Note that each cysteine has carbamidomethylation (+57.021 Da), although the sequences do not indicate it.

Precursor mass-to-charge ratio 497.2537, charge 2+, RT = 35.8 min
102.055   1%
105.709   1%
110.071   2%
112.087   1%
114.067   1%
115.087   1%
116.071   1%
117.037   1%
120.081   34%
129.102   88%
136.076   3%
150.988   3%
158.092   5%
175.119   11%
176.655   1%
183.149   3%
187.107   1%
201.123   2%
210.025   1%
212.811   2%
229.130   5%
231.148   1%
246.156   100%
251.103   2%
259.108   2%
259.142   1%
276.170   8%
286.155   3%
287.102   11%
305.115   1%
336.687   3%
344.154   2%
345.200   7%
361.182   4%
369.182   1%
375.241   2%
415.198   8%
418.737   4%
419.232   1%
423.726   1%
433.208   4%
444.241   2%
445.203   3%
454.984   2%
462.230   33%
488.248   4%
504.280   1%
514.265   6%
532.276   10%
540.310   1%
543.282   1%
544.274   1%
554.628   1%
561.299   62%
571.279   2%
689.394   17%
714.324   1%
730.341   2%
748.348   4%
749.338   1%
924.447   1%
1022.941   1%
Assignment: [Formyl]-EFKVTDAR (prob. 0.85) / none of these (prob. 0.15)
Molecular formula: C43H68N12O15
Precursor mass error: +0.1 ppm
Share of listed intensity explained: 73%
Precursor neutral mass: 992.493 Da
Matched peaks:
| m/z | ion |
|---|---|
| 102.055 | Imm-E |
| 112.087 | Imm-R-NH3 |
| 120.081 | Imm-F |
| 158.092 | y(1)-NH3 |
| 175.119 | y(1) |
| 201.123 | internal-VT |
| 229.130 | y(2)-NH3 |
| 246.156 | y(2) |
| 276.170 | internal-FK |
| 287.102 | b(2)-H2O |
| 305.115 | b(2) |
| 336.687 | y(6)-NH3 2+ |
| 344.154 | y(3)-NH3 |
| 345.200 | y(6) 2+ |
| 361.182 | y(3) |
| 375.241 | internal-FKV |
| 415.198 | b(3)-H2O |
| 418.737 | y(7) 2+ |
| 433.208 | b(3) |
| 445.203 | y(4)-NH3 |
| 462.230 | y(4) |
| 488.248 | prec-H2O 2+ |
| 504.280 | a(4) |
| 514.265 | b(4)-H2O |
| 532.276 | b(4) |
| 543.282 | y(5)-H2O |
| 544.274 | y(5)-NH3 |
| 561.299 | y(5) |
| 689.394 | y(6) |
| 730.341 | b(6)-H2O |
| 748.348 | b(6) |

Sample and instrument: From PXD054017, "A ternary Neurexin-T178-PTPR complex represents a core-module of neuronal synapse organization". Species in the dataset: Mus musculus and Rattus norvegicus. The protein sample was treated with trypsin for digestion.